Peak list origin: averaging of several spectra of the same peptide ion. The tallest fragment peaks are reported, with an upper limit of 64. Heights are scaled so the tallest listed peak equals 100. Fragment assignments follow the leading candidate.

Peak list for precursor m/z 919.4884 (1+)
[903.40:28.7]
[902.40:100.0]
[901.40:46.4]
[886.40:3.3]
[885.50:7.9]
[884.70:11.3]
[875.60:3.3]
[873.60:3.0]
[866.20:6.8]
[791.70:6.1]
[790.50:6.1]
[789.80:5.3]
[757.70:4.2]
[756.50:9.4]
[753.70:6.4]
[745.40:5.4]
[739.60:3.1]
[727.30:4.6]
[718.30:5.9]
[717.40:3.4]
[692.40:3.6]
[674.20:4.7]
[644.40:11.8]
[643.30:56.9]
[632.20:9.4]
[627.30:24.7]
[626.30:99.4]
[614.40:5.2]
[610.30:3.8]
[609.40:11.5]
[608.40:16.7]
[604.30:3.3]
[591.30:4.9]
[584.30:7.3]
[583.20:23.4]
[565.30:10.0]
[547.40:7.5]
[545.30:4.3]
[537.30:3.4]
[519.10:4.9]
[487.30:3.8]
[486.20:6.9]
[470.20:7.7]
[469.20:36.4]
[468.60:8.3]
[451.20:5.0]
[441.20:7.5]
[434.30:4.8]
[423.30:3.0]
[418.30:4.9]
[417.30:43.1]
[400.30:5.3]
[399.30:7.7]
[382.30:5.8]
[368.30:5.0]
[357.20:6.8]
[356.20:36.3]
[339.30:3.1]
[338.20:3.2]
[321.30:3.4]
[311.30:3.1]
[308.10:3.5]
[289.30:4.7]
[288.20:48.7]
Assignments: {"y2": 288.20, "y3": 417.30, "y5": 643.30, "y6": 756.50, "b5": 632.20, "y5-NH3": 626.30, "b3-H2O": 356.20, "p-H2O": 901.40, "p-NH3": 902.40, "b3-H2O M+1": 357.20, "y3 M+1": 418.30, "y5-NH3 M+1": 627.30, "y5 M+1": 644.40}
What it could be:
  YIPEELR (secure, 99%)
Mods: none | Formula: C42H66N10O13 | Calculated mass: 918.4811 Da | Matched intensity: 58% | Bonds covered: 4 of 6 | Organism: Escherichia coli

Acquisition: Taxon: Escherichia coli. Acquired with CID fragmentation. The fragment scans are low resolution (about ±0.5 m/z).